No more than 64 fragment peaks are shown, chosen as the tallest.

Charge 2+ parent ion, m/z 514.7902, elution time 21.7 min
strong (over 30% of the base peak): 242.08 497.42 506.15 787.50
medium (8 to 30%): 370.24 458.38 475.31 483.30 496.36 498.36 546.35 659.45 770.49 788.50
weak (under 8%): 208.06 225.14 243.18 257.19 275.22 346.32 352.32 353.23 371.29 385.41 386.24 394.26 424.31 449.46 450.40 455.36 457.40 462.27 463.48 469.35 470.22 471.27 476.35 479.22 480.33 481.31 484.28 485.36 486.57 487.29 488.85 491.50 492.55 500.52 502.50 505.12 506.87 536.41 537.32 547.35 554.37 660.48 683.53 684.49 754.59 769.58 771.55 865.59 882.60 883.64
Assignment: LQQLAEAQK (prob. 99%)
Mods: none
Monoisotopic mass: 1027.5662 Da
Mass error: -0.4 ppm
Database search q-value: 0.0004
From protein: Flotillin (SAMN02745229_00320, A0A1M5QHN4)
Protein's organism: Butyrivibrio fibrisolvens
Neutral mass: 1027.566 Da
Fragment ions: {"225.14": "b2-NH3", "242.08": "b2", "257.19": "y2-H2O", "346.32": "y3", "370.24": "b3", "371.29": "b3 M+1", "394.26": "y7 2+", "455.36": "a4", "458.38": "y8 2+ or y4-NH3", "475.31": "y4", "476.35": "y4 M+1", "483.30": "b4", "484.28": "b4 M+1", "506.15": "precursor-H2O 2+", "537.32": "b5-NH3", "546.35": "y5", "547.35": "y5 M+1", "554.37": "b5", "659.45": "y6", "660.48": "y6 M+1", "683.53": "b6", "684.49": "b6 M+1", "754.59": "b7", "770.49": "y7-NH3", "771.55": "y7-NH3 M+1", "787.50": "y7", "788.50": "y7 M+1", "882.60": "b8", "883.64": "b8 M+1"}

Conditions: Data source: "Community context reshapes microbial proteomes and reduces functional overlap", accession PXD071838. Proteolytic enzyme: trypsin. Tandem mass spectra were obtained by CID. Fragment masses are of low resolution, good to about 0.5 m/z.